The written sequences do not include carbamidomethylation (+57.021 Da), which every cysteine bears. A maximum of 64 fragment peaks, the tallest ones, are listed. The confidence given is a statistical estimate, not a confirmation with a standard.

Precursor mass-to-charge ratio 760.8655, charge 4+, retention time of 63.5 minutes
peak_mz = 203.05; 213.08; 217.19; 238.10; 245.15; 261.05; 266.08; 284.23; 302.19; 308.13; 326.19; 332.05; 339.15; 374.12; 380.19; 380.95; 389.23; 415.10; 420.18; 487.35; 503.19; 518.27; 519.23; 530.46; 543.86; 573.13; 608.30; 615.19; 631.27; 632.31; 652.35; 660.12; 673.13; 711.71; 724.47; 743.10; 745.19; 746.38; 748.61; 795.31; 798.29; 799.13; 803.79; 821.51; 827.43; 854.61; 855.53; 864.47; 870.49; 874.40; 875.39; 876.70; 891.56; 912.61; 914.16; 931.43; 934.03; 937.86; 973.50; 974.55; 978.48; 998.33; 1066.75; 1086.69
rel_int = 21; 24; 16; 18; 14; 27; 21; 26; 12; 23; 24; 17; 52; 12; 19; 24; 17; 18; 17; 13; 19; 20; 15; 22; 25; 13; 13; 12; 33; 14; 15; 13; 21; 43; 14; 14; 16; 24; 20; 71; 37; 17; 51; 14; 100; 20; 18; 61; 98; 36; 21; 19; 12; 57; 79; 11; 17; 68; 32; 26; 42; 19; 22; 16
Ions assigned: a(2) = 203.05, b(2)-H2O = 213.08, b(3) = 302.19, y(6) 2+ = 380.19, y(3) = 389.23, b(4)-H2O = 415.10, y(8) 2+ = 487.35, y(4) = 518.27, y(13) 3+ = 530.46, y(9) 2+ = 543.86, y(10) 2+ = 608.30, b(6)-H2O = 615.19, y(5) = 631.27, y(5) isotope = 632.31, y(17) 3+ = 711.71, y(12) 2+ = 746.38, y(13) 2+ = 795.31, y(20) 3+ = 827.43, y(7) = 874.40, y(7) isotope = 875.39, y(14) 2+ = 876.70, y(15) 2+ = 934.03, y(8) = 973.50, y(16) 2+ = 998.33, y(17) 2+ = 1066.75, y(9) = 1086.69
Top hit: ETAMEAFEHQDYPFEELVDKLELTR
Confidence: 99%
Modified residues: none | Chemical formula: C135H202N32O46S | Monoisotopic mass: 3039.4172 Da | Mass error: +5.2 ppm | Share of listed intensity explained: 39% | Source protein: Plipastatin synthase subunit C (ppsC, P39847) | Species: Bacillus subtilis | Measured neutral mass: 3039.433 Da

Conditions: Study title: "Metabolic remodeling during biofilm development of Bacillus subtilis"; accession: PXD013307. The specimen is from Bacillus subtilis subsp. subtilis NCIB 3610 = ATCC 6051 = DSM 10. Sample details: strain: NCIB 3610; material: pellicle biofilm cells; time: 28 h. The proteins underwent trypsin digestion. Ions fragmented via HCD. The fragment scans are low resolution (about ±0.5 m/z).